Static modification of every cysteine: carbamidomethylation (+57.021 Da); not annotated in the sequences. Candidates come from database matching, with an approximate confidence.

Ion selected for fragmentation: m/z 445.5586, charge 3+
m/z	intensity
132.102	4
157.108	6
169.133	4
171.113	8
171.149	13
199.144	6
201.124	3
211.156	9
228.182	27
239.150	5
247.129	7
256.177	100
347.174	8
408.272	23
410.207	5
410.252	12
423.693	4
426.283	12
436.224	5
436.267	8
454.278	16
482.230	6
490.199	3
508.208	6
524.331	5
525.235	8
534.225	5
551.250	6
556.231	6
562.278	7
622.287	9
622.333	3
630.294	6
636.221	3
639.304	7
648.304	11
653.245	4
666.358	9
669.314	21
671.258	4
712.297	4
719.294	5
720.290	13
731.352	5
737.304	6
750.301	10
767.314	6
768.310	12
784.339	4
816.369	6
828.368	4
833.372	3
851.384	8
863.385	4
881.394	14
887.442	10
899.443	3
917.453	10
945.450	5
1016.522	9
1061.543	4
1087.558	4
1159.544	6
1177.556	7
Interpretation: RVPTPDVSVVDL plus a calcium ion in place of two protons (+37.947 Da), site not determined (40%); or something else (60%)
Precursor neutral mass: 1333.654 Da
Explained peaks: 132.10 [y1] | 228.18 [a2] | 239.15 [b2-NH3] | 256.18 [b2] | 426.28 [a4] | 436.27 [b4-H2O] | 454.28 [b4] | 666.36 [b6] | 669.31 [y6] | 784.34 [y7] | 863.39 [y8-H2O] | 881.39 [y8]

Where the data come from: Sample from Caenorhabditis elegans. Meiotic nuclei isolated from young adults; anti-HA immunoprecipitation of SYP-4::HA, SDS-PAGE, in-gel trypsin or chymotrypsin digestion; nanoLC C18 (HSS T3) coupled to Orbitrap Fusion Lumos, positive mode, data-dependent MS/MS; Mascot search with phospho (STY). Proteins were cut into peptides with chymotrypsin.